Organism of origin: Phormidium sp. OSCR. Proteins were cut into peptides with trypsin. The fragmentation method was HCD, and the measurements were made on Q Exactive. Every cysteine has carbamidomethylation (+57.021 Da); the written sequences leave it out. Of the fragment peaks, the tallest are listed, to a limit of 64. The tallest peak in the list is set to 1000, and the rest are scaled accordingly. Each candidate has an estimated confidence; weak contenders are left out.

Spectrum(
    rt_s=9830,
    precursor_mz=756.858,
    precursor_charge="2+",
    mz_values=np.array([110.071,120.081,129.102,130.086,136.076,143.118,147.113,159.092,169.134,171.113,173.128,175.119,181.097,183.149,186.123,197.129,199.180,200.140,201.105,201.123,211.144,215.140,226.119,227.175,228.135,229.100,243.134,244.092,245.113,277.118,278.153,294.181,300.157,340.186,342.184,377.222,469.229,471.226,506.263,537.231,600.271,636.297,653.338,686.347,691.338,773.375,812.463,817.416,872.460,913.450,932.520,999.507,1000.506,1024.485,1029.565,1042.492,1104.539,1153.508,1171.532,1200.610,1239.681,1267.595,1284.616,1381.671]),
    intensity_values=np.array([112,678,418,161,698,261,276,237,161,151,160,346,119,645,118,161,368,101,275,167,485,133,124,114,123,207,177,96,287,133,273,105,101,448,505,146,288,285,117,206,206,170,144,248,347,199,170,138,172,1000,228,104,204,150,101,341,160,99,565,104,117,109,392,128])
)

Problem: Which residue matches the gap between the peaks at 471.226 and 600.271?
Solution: gap=129.045; residue=glutamate (E); residue mass=129.043

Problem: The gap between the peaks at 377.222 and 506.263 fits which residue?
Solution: A residue mass of 129.043, that of glutamate (E), matches the observed gap of 129.041.

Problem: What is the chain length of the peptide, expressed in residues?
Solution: 12 residues long.

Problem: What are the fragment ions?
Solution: 147.113 y1 +K | 278.153 y2 +M | 377.222 y3 +V | 506.263 y4 +E | 653.338 y5 +F | 913.450 y7 +PY | 1042.492 y8 +E | 1171.532 y9 +E | 1284.616 y10 +L | 1381.671 y11 +P | 691.338 y11^2 | 229.100 b2 +MP | 342.184 b3 +L | 471.226 b4 +E | 600.271 b5 +E | 129.102 y1-18 | 130.086 y1-17 | 1024.485 y8-18 | 1267.595 y10-17 | 201.105 a2 | 183.149 int. PL-28 | 211.144 int. PL | 215.140 int. LE-28 | 243.134 int. LE | 277.118 int. FE | 340.186 int. PLE | 469.229 int. PLEE | 537.231 int. EPYF | 120.081 imm F | 136.076 imm Y

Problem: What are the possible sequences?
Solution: MPLEEPYFEVMK (firm, 99%)

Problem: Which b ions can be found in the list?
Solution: b2, b3, b4 and b5.

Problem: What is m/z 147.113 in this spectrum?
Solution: m/z 147.113 corresponds to y1, i.e. the last residue (K), charge 1+.

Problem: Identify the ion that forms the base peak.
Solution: m/z 913.450 corresponds to y7, i.e. the last 7 residues (PYFEVMK), charge 1+.

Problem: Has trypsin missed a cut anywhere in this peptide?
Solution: It has none.